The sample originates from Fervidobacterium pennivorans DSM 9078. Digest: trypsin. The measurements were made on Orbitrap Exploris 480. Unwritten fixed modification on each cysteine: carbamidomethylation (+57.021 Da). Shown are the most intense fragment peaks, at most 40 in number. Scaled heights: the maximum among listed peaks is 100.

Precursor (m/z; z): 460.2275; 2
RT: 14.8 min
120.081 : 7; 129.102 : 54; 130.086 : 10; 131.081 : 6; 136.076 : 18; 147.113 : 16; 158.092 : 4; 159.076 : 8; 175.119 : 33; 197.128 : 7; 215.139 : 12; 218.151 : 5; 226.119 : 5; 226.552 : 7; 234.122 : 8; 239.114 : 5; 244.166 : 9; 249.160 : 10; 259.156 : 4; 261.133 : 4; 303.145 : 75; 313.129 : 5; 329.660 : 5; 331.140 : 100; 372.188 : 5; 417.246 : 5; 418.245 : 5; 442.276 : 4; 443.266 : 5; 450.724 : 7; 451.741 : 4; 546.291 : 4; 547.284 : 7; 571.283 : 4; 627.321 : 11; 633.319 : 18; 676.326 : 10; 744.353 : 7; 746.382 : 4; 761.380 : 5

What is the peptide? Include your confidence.
  ASQSEIER [near certain]

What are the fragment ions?
175.119 [y1], 417.246 [y3], 546.291 [y4], 633.319 [y5], 761.380 [y6], 159.076 [b2], 158.092 [y1-NH3], 744.353 [y6-NH3], 372.188 [y6-H2O^2], 131.081 [a2]

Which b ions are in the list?
b2.

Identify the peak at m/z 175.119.
The ion y1 accounts for m/z 175.119: the last residue (R), charge 1+.